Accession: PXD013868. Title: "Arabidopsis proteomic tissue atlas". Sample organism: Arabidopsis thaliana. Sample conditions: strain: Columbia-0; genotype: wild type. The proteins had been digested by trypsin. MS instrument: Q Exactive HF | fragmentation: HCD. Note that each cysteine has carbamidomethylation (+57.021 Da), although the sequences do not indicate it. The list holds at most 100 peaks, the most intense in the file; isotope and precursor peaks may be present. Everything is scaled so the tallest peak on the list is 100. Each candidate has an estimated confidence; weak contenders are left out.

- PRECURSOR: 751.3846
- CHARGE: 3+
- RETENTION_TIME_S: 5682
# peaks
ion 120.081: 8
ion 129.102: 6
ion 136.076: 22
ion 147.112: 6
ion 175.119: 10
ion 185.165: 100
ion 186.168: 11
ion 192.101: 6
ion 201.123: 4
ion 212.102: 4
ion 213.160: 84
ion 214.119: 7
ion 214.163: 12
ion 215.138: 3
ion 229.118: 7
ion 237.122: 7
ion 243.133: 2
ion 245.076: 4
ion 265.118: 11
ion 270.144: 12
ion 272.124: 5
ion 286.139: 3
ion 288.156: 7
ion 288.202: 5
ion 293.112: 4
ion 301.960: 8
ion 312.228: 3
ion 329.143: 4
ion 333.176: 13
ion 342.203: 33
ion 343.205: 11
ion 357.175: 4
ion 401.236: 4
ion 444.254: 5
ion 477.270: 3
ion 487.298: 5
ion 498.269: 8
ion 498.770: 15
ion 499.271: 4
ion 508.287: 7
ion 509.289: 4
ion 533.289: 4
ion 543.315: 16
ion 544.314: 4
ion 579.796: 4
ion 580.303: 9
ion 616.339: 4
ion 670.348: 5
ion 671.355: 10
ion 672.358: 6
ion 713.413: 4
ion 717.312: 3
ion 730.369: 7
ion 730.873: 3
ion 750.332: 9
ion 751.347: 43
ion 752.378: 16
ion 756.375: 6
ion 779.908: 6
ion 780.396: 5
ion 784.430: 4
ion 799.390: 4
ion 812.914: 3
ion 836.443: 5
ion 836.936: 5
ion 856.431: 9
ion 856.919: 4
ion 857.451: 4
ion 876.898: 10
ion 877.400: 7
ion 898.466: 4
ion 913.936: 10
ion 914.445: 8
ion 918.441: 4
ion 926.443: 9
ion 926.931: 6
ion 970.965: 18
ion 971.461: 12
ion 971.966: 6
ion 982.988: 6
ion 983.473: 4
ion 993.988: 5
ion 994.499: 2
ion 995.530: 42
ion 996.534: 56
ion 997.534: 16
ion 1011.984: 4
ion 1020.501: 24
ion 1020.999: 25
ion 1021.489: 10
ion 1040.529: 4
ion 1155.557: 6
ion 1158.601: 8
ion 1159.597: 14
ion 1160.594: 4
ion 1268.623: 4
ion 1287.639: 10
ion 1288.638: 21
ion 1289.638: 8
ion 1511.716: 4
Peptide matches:
1. IVVNDSLNELDQLEHTVGEK 0.99
PTMs: none; Calculated mass: 2251.1332 Da; Mass error: -0.5 ppm; Backbone bonds with an ion: 14 of 19; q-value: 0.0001; Order not fixed by the main ion series: I1-V2, N8-E9, Q12-L13, T16-V17, G18-E19
Peaks accounted for: 129.102 y(1)-H2O | 147.112 y(1) | 185.165 a(2) | 186.168 a(2) iso1 | 213.160 b(2) | 214.163 b(2) iso1 | 286.139 int. VGE | 312.228 b(3) | 329.143 int. VND | 333.176 y(3) | 357.175 int. LNE | 533.289 y(5) | 670.348 y(6) | 756.375 y(13)²⁺ | 799.390 y(7) | 812.914 y(14)²⁺ | 856.431 y(15)²⁺ | 913.936 y(16)²⁺ | 914.445 y(16)²⁺ iso1 | 970.965 y(17)²⁺ | 971.461 y(17)²⁺ iso1 | 971.966 y(17)²⁺ iso2 | 1011.984 y(18)-NH3²⁺ | 1020.501 y(18)²⁺ | 1020.999 y(18)²⁺ iso1 | 1040.529 y(9) | 1155.557 y(10) | 1268.623 y(11) | 1511.716 y(13)
Further peaks fit a co-eluting peptide: LVEYPNLYGYLR (2+), giving 175.119 y(1) | 288.202 y(2) | 342.203 b(3) | 508.287 y(4) | 784.430 y(6) | 995.530 y(8)